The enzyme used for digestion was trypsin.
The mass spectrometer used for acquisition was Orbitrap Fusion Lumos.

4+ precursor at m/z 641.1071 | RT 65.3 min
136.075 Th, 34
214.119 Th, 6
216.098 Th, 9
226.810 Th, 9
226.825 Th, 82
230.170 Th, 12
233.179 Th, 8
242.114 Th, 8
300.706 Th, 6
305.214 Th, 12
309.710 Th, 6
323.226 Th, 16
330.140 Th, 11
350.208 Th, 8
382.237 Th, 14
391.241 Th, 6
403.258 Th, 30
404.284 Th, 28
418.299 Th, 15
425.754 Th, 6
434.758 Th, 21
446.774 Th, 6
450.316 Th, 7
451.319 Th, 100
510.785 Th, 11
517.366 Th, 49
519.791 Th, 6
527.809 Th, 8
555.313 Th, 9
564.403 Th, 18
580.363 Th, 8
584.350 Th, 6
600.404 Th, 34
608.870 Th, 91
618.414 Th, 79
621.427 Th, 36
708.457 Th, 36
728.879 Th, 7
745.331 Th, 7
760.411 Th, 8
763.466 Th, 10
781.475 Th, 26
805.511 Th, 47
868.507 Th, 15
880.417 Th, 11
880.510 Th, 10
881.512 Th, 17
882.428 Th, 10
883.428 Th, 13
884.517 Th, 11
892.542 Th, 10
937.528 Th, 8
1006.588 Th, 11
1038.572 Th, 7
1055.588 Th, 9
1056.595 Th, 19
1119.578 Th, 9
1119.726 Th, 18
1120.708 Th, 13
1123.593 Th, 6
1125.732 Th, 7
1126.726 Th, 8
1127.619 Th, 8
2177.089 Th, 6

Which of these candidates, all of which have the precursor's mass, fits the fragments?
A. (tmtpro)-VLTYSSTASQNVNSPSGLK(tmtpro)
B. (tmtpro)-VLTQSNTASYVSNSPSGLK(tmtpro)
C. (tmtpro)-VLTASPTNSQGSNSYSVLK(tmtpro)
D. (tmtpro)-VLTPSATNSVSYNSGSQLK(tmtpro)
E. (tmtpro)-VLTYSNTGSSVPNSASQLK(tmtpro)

Option A: (tmtpro)-VLTYSSTASQNVNSPSGLK(tmtpro). The b and y ion matches total 16 for A, 12 for B, 5 for C, 5 for D and 7 for E.

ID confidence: 99%
Ions assigned:
m/z 451.319: y1
m/z 564.403: y2
m/z 621.427: y3
m/z 708.457: y4
m/z 805.511: y5
m/z 403.258: y5^2
m/z 892.542: y6
m/z 446.774: y6^2
m/z 1006.588: y7
m/z 404.284: b1
m/z 517.366: b2
m/z 618.414: b3
m/z 781.475: b4
m/z 868.507: b5
m/z 1056.595: b7
m/z 1127.619: b8
m/z 600.404: b3-H2O
m/z 763.466: b4-H2O
m/z 937.528: b6-H2O
m/z 1038.572: b7-H2O
m/z 214.119: internal NV
m/z 216.098: internal SQ
m/z 242.114: internal PSG
m/z 330.140: internal SQN
m/z 136.075: Imm-Y
m/z 305.214: tag ion